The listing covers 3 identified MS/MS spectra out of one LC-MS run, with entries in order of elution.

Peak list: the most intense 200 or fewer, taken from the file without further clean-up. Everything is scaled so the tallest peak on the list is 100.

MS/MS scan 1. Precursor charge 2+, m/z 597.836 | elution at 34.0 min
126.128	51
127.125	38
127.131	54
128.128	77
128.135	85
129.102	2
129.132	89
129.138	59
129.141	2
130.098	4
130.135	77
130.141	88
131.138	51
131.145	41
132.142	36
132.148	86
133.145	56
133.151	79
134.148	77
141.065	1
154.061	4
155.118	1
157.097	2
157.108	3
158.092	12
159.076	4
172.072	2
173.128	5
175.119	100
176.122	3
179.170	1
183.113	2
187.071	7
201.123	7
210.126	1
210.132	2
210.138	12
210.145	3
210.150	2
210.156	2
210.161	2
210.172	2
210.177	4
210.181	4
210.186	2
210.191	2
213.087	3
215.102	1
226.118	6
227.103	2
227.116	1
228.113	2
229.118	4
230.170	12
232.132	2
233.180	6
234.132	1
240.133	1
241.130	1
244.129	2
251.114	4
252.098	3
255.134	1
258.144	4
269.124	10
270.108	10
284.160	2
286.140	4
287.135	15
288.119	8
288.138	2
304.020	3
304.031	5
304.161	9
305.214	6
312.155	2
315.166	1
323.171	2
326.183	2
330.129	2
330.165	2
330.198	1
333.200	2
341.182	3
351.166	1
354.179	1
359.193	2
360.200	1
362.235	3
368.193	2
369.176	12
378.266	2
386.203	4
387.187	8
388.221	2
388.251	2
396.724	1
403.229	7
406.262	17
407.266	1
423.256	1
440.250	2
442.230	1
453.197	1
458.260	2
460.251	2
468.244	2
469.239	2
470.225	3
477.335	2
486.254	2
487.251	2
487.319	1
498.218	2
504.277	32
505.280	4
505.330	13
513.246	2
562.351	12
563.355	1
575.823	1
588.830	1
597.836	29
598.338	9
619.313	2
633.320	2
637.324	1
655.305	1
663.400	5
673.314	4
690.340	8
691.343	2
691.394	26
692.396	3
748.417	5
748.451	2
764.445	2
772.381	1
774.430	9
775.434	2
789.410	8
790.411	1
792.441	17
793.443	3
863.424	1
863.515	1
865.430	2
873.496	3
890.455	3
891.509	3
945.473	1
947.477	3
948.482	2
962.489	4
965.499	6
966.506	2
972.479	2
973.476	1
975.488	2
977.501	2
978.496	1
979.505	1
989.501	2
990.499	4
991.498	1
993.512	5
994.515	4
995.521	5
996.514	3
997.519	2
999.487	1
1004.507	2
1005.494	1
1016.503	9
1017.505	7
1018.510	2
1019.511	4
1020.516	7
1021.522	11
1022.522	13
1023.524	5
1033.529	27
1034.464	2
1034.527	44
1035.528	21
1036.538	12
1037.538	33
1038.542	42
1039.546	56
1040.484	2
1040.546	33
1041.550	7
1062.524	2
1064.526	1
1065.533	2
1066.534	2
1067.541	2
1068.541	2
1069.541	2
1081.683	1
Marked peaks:
m/z 175.119: y1+
m/z 304.161: y2+
m/z 403.229: y3+
m/z 504.277: y4+
m/z 633.320: y5+
m/z 690.340: y6+
m/z 789.410: y7+
m/z 406.262: b1+
m/z 505.330: b2+
m/z 562.351: b3+
m/z 691.394: b4+
m/z 792.441: b5+
m/z 891.509: b6+
m/z 157.108: y1-H2O+
m/z 158.092: y1-NH3+
m/z 287.135: y2-NH3+
m/z 386.203: y3-NH3+
m/z 487.251: y4-NH3+
m/z 244.129: y4-NH3++
m/z 673.314: y6-NH3+
m/z 772.381: y7-NH3+
m/z 487.319: b2-H2O+
m/z 774.430: b5-H2O+
m/z 873.496: b6-H2O+
m/z 378.266: a1+
m/z 477.335: a2+
m/z 663.400: a4+
m/z 764.445: a5+
m/z 863.515: a6+
m/z 588.830: precursor-H2O++
m/z 597.836: precursor++
m/z 270.108: int. GET-H2O
m/z 286.140: int. VGE
m/z 288.119: int. GET
m/z 312.155: int. ETV-H2O
m/z 330.165: int. ETV
m/z 387.187: int. VGET
m/z 305.214: cleaved tag
m/z 126.128: reporter
m/z 127.125: reporter
m/z 127.131: reporter
m/z 128.128: reporter
m/z 128.135: reporter
m/z 129.132: reporter
m/z 129.138: reporter
m/z 129.141: reporter
m/z 130.135: reporter
m/z 130.141: reporter
m/z 131.138: reporter
m/z 131.145: reporter
m/z 132.142: reporter
m/z 132.148: reporter
m/z 133.145: reporter
m/z 133.151: reporter
m/z 134.148: reporter
m/z 176.122: y1+ isotope
m/z 288.138: y2-NH3+ isotope
m/z 407.266: b1+ isotope
m/z 505.280: y4+ isotope
m/z 563.355: b3+ isotope
m/z 598.338: precursor++ isotope
m/z 691.343: y6+ isotope
m/z 692.396: b4+ isotope
m/z 775.434: b5-H2O+ isotope
m/z 790.411: y7+ isotope
m/z 793.443: b5+ isotope
Peptide call: [+304.2071]-TVGETVER
How sure: firm
Close rivals: none found
Modified residues: a TMTpro tag on the N-terminus
Calculated monoisotopic mass: 1193.6577 Da
Matched intensity: 70%
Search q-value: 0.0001

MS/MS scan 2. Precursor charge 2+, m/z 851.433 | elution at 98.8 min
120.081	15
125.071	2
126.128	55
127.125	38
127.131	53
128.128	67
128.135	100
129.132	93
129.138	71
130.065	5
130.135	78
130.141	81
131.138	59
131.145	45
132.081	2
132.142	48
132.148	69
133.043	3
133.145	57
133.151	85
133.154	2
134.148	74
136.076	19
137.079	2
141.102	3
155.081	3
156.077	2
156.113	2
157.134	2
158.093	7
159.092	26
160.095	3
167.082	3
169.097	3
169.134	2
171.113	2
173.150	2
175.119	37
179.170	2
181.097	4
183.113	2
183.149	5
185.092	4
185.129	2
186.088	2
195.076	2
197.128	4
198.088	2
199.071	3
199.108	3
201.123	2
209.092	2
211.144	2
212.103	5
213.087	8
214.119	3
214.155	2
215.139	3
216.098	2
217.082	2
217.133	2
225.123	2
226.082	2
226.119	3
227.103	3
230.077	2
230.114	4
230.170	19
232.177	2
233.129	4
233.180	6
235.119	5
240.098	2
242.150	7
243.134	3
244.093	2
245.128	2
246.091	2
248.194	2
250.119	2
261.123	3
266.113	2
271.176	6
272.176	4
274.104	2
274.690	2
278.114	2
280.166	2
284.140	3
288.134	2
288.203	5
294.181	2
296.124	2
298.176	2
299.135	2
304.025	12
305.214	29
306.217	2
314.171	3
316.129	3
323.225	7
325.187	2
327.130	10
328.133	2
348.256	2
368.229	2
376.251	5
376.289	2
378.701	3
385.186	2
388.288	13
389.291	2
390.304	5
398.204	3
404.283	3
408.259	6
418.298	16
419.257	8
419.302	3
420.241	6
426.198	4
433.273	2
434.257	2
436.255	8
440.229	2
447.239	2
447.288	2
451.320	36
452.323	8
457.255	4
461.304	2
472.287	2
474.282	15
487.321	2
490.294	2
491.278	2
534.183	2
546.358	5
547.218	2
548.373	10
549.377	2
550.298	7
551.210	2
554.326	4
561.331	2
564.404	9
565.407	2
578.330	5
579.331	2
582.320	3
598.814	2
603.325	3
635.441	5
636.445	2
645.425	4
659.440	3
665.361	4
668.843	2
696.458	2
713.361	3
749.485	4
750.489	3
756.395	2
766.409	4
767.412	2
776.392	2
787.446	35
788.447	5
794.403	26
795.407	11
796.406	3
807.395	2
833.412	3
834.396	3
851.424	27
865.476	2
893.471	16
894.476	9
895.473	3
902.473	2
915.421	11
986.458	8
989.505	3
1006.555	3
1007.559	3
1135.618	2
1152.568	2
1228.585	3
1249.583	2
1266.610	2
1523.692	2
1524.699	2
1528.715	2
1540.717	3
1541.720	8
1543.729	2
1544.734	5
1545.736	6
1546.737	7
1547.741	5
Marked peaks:
m/z 175.119: y1+
m/z 288.203: y2+
m/z 474.282: y3+
m/z 603.325: y4+
m/z 787.446: y6+
m/z 902.473: y7+
m/z 989.505: y8+
m/z 1152.568: y9+
m/z 1266.610: y10+
m/z 436.255: b1+
m/z 550.298: b2+
m/z 713.361: b3+
m/z 915.421: b5+
m/z 986.458: b6+
m/z 1228.585: b8+
m/z 158.093: y1-NH3+
m/z 271.176: y2-NH3+
m/z 457.255: y3-NH3+
m/z 1249.583: y10-NH3+
m/z 408.259: a1+
m/z 274.104: int. SDA
m/z 314.171: int. AIE
m/z 136.076: Imm-Y
m/z 159.092: Imm-W
m/z 305.214: cleaved tag
m/z 126.128: reporter
m/z 127.125: reporter
m/z 127.131: reporter
m/z 128.128: reporter
m/z 128.135: reporter
m/z 129.132: reporter
m/z 129.138: reporter
m/z 130.135: reporter
m/z 130.141: reporter
m/z 131.138: reporter
m/z 131.145: reporter
m/z 132.142: reporter
m/z 132.148: reporter
m/z 133.145: reporter
m/z 133.151: reporter
m/z 133.154: reporter
m/z 134.148: reporter
m/z 137.079: Imm-Y isotope
m/z 160.095: Imm-W isotope
m/z 306.217: cleaved tag isotope
m/z 788.447: y6+ isotope
Peptide call: [+304.2071]-MNYSDAIEWLR
How sure: firm
Close rivals: none found
Modified residues: a TMTpro tag on the N-terminus
Calculated monoisotopic mass: 1700.8517 Da
Matched intensity: 68%
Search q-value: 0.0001

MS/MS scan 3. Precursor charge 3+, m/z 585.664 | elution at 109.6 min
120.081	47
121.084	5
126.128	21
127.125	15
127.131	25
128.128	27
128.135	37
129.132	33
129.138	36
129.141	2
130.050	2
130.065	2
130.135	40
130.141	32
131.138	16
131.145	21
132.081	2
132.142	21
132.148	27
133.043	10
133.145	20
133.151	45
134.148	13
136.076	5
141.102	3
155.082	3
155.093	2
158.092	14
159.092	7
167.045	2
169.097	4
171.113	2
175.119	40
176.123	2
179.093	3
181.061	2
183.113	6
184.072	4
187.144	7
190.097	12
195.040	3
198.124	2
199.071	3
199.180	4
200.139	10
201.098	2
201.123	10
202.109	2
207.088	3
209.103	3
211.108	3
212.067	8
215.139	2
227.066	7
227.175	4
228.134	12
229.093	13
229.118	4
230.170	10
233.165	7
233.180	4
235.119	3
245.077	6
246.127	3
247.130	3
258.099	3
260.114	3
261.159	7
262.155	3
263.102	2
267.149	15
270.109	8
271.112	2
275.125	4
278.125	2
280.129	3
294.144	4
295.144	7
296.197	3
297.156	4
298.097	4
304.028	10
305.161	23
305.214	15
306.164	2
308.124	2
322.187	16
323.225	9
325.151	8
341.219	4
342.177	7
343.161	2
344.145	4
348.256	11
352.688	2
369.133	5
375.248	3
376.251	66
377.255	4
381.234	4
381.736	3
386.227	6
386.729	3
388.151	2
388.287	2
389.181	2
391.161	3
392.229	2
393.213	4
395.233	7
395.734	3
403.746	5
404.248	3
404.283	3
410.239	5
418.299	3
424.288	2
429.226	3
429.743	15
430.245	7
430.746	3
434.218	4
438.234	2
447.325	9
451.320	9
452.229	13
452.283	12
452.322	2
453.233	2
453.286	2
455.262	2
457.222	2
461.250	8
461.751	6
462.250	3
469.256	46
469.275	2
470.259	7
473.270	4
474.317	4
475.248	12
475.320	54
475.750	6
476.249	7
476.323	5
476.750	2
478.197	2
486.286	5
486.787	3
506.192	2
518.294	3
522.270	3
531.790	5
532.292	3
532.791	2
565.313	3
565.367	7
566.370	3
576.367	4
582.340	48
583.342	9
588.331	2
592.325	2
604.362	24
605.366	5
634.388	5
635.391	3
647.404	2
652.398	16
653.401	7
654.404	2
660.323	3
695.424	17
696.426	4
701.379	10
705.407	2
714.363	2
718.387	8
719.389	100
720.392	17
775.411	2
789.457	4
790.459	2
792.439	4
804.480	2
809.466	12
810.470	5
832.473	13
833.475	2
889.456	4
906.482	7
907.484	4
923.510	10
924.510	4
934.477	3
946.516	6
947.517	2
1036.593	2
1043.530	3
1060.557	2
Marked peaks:
m/z 175.119: y1+
m/z 322.187: y2+
m/z 469.256: y3+
m/z 582.340: y4+
m/z 695.424: y5+
m/z 809.466: y6+
m/z 923.510: y7+
m/z 1036.593: y8+
m/z 376.251: b1+
m/z 475.320: b2+
m/z 604.362: b3+
m/z 719.389: b4+
m/z 832.473: b5+
m/z 946.516: b6+
m/z 1060.557: b7+
m/z 158.092: y1-NH3+
m/z 305.161: y2-NH3+
m/z 452.229: y3-NH3+
m/z 565.313: y4-NH3+
m/z 792.439: y6-NH3+
m/z 906.482: y7-NH3+
m/z 701.379: b4-H2O+
m/z 1043.530: b7-NH3+
m/z 348.256: a1+
m/z 447.325: a2+
m/z 576.367: a3+
m/z 804.480: a5+
m/z 199.180: int. LI-CO
m/z 200.139: int. LN-CO
m/z 201.098: int. NN-CO
m/z 201.123: int. VE-CO
m/z 211.108: int. VE-H2O
m/z 227.066: int. ED-H2O
m/z 227.175: int. LI
m/z 228.134: int. LN
m/z 229.093: int. NN
m/z 229.118: int. VE
m/z 233.165: int. IF-CO
m/z 245.077: int. ED
m/z 261.159: int. IF
m/z 267.149: int. FF-CO
m/z 295.144: int. FF
m/z 341.219: int. NLI
m/z 342.177: int. LNN
m/z 343.161: int. DLN
m/z 344.145: int. VED
m/z 455.262: int. LNNL
m/z 120.081: Imm-F
m/z 305.214: cleaved tag
m/z 126.128: reporter
m/z 127.125: reporter
m/z 127.131: reporter
m/z 128.128: reporter
m/z 128.135: reporter
m/z 129.132: reporter
m/z 129.138: reporter
m/z 129.141: reporter
m/z 130.135: reporter
m/z 130.141: reporter
m/z 131.138: reporter
m/z 131.145: reporter
m/z 132.142: reporter
m/z 132.148: reporter
m/z 133.145: reporter
m/z 133.151: reporter
m/z 134.148: reporter
m/z 121.084: Imm-F isotope
m/z 176.123: y1+ isotope
m/z 306.164: y2-NH3+ isotope
m/z 377.255: b1+ isotope
m/z 453.233: y3-NH3+ isotope
m/z 470.259: y3+ isotope
m/z 476.323: b2+ isotope
m/z 583.342: y4+ isotope
m/z 605.366: b3+ isotope
m/z 696.426: y5+ isotope
m/z 720.392: b4+ isotope
m/z 810.470: y6+ isotope
m/z 833.475: b5+ isotope
m/z 907.484: y7-NH3+ isotope
m/z 924.510: y7+ isotope
m/z 947.517: b6+ isotope
Peptide call: [+304.2071]-AVEDLNNLIFFR
How sure: firm
Close rivals: none found
Modified residues: a TMTpro tag on the N-terminus
Calculated monoisotopic mass: 1753.9688 Da
Matched intensity: 72%
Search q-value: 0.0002

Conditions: The biological material was derived from Rattus norvegicus. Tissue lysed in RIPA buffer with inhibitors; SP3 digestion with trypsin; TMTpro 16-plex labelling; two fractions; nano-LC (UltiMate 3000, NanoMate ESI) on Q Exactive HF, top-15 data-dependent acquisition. Sample details: strain: Wistar (RjHan:WI), male; material: liver; fraction: 2. Proteolysis was carried out with trypsin. Measured on Q Exactive HF (HCD).